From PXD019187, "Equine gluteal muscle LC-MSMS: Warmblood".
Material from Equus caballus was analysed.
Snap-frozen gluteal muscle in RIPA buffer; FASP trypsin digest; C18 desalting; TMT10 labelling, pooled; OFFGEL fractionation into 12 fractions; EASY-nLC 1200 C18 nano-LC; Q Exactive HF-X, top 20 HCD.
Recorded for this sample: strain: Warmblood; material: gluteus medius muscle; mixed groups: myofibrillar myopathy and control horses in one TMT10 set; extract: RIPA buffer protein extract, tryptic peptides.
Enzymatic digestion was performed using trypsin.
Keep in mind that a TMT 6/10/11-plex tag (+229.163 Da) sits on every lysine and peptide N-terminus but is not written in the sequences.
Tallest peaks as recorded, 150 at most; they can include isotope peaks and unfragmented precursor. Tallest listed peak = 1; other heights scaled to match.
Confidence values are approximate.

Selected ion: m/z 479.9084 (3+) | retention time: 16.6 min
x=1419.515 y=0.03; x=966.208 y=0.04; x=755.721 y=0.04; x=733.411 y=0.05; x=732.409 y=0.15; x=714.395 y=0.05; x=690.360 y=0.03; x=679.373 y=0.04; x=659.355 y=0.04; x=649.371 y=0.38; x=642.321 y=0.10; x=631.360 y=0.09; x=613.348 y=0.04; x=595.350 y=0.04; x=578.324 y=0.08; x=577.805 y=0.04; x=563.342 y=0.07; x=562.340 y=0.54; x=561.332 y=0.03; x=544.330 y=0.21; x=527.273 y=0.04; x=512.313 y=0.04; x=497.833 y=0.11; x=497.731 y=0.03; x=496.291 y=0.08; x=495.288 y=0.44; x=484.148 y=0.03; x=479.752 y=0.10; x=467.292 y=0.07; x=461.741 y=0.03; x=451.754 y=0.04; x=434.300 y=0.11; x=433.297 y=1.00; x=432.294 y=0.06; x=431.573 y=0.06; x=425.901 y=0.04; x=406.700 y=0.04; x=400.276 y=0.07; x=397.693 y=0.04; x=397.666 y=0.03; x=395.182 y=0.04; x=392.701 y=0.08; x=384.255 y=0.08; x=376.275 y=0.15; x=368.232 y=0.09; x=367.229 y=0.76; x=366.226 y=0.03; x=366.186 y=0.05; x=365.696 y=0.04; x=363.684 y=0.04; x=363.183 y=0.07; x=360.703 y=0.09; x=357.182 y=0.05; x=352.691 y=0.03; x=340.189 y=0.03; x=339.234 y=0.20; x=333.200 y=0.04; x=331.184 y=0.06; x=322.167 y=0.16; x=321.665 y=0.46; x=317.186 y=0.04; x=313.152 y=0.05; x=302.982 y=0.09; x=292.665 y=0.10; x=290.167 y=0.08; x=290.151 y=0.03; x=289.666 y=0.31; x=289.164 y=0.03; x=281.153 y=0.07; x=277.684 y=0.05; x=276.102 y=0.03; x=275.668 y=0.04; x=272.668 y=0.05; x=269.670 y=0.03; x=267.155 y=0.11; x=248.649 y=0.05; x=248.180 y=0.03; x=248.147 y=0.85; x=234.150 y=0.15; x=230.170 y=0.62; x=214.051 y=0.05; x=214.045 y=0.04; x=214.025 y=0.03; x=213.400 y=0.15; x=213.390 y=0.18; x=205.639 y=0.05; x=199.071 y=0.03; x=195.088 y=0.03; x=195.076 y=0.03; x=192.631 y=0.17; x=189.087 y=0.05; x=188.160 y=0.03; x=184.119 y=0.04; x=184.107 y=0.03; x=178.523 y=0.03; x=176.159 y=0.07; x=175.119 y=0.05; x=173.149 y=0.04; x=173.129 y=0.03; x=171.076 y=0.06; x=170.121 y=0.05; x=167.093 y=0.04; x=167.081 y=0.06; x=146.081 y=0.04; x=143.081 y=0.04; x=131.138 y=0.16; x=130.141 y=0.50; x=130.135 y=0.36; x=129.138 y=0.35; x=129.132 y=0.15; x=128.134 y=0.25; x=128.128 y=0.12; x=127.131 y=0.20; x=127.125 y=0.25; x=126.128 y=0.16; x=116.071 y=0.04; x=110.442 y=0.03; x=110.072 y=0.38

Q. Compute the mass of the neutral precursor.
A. The neutral mass is 1436.703 Da, from (m/z − 1.00728) × 3.

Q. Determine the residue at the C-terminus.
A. The residue is lysine (K).

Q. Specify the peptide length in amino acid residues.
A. 8 residues in total.

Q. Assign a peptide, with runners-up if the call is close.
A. HQM(ox)M(ox)SEGK [0.99]

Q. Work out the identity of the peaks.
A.
  433.297 y2
  248.147 b2²⁺
  367.229 b1
  230.170 intact tag
  562.340 y3
  130.141 reporter ion
  321.665 b3²⁺
  495.288 b2
  649.371 y4
  110.072 imm. H
  130.135 reporter ion
  129.138 reporter ion
  128.134 reporter ion
  127.125 reporter ion
  544.330 y3-H2O
  339.234 a1
  127.131 reporter ion
  322.167 b3²⁺ iso1
  131.138 reporter ion
  126.128 reporter ion
  376.275 y1
  129.132 reporter ion
  732.409 y5-CH4SO
  128.128 reporter ion
  434.300 y2 iso1
  642.321 b3
  368.232 b1 iso1
  631.360 y4-H2O
  578.324 b3-CH4SO
  496.291 b2 iso1
  563.342 y3 iso1
  467.292 a2
  248.649 b2²⁺ iso1
  313.152 b3-NH3²⁺
  272.668 y3-H2O²⁺
  733.411 y5-CH4SO iso1
  395.182 b4²⁺
  184.119 b1²⁺
  276.102 QM(ox) internal

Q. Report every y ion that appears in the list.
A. y1, y2, y3 and y4.

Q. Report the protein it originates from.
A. Titin (TTN, A0A5F5PKC5), residues 13847 to 13854.

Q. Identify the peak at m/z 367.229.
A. At m/z 367.229 the ion is b1, which denotes the first residue (H), charge 1+.